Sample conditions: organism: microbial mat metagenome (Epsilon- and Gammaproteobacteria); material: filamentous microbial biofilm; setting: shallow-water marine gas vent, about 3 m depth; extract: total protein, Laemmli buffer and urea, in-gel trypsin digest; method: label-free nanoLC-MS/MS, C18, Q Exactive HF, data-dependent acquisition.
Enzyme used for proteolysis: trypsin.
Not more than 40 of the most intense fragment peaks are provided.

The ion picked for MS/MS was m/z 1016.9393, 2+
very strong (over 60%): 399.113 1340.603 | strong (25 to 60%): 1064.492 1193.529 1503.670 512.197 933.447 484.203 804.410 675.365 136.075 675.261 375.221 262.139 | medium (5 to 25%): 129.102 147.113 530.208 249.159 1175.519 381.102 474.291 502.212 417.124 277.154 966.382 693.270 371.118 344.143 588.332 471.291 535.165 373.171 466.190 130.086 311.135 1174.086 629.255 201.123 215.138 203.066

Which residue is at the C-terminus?
K (lysine).

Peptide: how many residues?
17 residues long.

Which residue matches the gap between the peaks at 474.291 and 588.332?
Gap: 114.041 | Match: asparagine (N) | Residue mass: 114.043

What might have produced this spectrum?
1. EGN(+0.98)DLYFEMEESNVLDK: 0.95

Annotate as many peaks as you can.
147.11 → y1
262.14 → y2
375.22 → y3
474.29 → y4
588.33 → y5
675.37 → y6
804.41 → y7
933.45 → y8
1064.49 → y9
1193.53 → y10
1340.60 → y11
1503.67 → y12
417.12 → b4
530.21 → b5
693.27 → b6
129.10 → y1-H2O
130.09 → y1-NH3
1175.52 → y10-H2O
399.11 → b4-H2O
512.20 → b5-H2O
675.26 → b6-H2O
502.21 → a5
249.16 → int(LY-CO)
277.15 → int(LY)
344.14 → int(N(+0.98)DL)
136.08 → Imm-Y

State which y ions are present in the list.
y1, y2, y3, y4, y5, y6, y7, y8, y9, y10, y11 and y12.

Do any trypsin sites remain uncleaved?
The peptide contains none.